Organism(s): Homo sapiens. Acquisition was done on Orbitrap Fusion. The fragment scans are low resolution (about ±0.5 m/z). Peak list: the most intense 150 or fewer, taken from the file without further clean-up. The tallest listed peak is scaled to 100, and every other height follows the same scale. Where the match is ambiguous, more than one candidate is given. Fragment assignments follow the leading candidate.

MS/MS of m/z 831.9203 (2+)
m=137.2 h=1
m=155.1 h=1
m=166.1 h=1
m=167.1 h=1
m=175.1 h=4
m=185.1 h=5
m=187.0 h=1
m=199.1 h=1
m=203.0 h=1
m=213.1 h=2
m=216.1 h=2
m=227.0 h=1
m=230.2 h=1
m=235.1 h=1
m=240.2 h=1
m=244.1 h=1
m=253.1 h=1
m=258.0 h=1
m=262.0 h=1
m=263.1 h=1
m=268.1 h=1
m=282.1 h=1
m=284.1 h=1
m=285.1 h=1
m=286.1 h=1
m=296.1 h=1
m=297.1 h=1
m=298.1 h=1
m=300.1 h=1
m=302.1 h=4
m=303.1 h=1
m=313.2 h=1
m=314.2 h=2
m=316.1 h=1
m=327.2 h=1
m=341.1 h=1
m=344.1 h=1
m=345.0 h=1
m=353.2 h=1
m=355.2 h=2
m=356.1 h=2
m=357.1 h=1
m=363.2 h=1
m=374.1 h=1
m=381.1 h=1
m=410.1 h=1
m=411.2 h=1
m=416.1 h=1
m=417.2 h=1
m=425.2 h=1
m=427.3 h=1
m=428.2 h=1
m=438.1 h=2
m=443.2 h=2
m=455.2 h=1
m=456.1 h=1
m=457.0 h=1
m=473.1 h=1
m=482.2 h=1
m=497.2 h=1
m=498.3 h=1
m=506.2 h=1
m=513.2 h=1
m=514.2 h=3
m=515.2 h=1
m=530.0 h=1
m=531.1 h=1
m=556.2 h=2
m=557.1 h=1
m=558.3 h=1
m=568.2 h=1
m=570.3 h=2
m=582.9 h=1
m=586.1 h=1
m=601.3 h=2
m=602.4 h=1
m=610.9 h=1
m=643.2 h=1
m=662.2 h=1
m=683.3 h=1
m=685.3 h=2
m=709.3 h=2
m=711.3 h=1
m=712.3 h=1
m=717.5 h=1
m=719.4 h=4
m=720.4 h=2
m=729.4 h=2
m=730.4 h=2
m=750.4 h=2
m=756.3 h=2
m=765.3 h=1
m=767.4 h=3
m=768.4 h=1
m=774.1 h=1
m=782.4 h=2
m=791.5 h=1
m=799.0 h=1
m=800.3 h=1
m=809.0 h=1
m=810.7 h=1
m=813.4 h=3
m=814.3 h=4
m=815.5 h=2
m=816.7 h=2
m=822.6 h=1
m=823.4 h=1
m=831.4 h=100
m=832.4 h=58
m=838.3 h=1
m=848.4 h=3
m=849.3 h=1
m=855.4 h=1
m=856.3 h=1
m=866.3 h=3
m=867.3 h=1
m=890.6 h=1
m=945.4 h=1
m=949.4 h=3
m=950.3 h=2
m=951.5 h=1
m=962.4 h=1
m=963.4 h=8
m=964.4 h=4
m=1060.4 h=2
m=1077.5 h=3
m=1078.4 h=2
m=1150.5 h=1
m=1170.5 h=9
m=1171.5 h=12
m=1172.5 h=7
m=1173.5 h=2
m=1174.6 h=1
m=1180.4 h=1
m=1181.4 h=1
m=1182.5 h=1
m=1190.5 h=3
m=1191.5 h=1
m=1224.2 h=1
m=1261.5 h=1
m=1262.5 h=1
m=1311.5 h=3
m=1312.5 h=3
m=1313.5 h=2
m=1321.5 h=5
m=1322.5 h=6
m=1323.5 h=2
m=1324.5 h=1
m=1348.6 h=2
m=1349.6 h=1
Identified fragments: 155.1 [y1], 302.1 [y2], 417.2 [y3], 514.2 [y4], 601.3 [y5], 729.4 [y6], 866.3 [y7], 963.4 [y8], 1077.5 [y9], 1190.5 [y10], 1261.5 [y11], 1348.6 [y12], 187.0 [b2], 473.1 [b5], 284.1 [y2-H2O], 497.2 [y4-NH3], 711.3 [y6-H2O], 712.3 [y6-NH3], 848.4 [y7-H2O], 945.4 [y8-H2O], 1060.4 [y9-NH3], 297.1 [b3-H2O], 455.2 [b5-H2O], 568.2 [b6-H2O], 683.3 [b7-NH3], 374.1 [a4], 515.2 [y4 13C], 849.3 [y7-H2O 13C], 867.3 [y7 13C], 964.4 [y8 13C], 1078.4 [y9 13C], 1191.5 [y10 13C], 1349.6 [y12 13C]
Likeliest peptide: VSQSALNPHQSPDFK(+8) - firm, 99%
Modified residues: a heavy SILAC label on K15
Formula: C66[13C]6H111N19[15N]2O24
Monoisotopic mass: 1661.8253 Da
Explained intensity: 15%
Backbone bonds with an ion: 13 of 14
Source protein: Mitogen-activated protein kinase kinase kinase 20 (MAP3K20, Q9NYL2)